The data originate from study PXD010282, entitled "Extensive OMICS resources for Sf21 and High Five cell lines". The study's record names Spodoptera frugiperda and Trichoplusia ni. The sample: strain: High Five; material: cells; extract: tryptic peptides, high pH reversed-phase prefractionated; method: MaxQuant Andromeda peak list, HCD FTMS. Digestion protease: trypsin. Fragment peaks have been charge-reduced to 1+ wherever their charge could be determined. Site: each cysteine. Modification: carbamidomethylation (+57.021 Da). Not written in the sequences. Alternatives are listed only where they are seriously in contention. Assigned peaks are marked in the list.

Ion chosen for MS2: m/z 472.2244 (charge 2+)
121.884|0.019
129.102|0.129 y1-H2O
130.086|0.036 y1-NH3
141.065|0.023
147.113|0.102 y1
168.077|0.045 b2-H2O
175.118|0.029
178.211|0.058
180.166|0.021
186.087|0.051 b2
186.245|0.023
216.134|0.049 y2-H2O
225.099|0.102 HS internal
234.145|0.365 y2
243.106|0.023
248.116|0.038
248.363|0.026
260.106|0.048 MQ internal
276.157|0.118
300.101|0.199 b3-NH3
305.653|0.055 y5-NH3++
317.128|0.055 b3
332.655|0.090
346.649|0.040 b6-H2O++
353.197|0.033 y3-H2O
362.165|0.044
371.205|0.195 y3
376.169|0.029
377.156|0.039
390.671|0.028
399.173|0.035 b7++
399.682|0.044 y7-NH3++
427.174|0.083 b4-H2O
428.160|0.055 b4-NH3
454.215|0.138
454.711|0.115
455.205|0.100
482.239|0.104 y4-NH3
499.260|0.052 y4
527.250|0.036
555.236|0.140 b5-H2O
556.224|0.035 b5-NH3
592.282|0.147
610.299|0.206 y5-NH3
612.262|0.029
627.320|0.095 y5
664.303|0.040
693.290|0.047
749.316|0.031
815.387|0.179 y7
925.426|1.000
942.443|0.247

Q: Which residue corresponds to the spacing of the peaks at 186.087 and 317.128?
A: Observed 131.041, residue mass 131.040, matched to methionine (M).

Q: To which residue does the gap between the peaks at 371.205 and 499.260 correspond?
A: The difference is 128.055, which corresponds to glutamine (Q), residue mass 128.059.

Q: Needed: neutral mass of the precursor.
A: Take the m/z, subtract 1.00728, multiply what remains by 2, and you get 942.434 Da.

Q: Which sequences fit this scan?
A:
1. QGMQQHSK - firm